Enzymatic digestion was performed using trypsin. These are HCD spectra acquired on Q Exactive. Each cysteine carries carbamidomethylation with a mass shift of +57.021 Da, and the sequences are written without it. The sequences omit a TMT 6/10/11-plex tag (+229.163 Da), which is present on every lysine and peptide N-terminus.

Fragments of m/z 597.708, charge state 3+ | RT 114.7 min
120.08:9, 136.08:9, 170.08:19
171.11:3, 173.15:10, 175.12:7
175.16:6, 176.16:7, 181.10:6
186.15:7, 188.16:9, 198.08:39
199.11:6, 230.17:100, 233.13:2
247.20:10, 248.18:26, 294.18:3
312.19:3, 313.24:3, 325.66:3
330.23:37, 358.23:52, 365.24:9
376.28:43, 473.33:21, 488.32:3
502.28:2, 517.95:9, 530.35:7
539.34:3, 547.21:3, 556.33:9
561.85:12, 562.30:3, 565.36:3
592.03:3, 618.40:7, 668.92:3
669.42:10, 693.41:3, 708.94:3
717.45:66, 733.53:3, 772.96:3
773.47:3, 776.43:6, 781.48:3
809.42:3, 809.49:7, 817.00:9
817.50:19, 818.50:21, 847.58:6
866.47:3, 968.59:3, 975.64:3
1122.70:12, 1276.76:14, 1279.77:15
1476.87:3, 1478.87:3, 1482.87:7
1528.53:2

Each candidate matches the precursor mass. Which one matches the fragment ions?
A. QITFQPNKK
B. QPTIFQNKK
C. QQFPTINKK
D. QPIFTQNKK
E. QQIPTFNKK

B, QPTIFQNKK. b and y ions that find a matching peak: 5 for A, 13 for B, 5 for C, 8 for D and 5 for E.

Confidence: 99%
Explained peaks: 230.17 intact tag, 717.45 y8(2+), 358.23 b1, 376.28 y1, 330.23 a1, 1122.70 y5, 561.85 y5(2+), 669.42 b4, 120.08 Imm-F, 556.33 b3, 618.40 y6(2+), 847.58 y3, 975.64 y4, 668.92 y7(2+), 708.94 y8-NH3(2+), 592.03 prec-NH3(3+), 294.18 internal PTI-H2O, 488.32 y4(2+), 733.53 y2, 312.19 internal PTI